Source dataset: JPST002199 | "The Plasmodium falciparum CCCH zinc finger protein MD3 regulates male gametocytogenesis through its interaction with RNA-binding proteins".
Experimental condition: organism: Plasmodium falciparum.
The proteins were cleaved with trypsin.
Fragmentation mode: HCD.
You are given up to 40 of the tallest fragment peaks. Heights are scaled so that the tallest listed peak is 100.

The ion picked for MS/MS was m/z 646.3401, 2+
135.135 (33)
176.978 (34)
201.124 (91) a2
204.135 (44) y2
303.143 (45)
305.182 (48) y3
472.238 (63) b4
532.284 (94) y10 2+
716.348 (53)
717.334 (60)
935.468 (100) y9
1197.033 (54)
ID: DIKDVTVSETGK
Probability correct: 90%
Chemical formula: C54H94N14O22
Precursor error: -0.8 ppm
Matched intensity: 61%
Backbone bonds with an ion: 5 of 11
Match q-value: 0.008
Precursor neutral mass: 1290.666 Da
Residues whose order the peaks leave open: D1-I2, V5-E9, G11-K12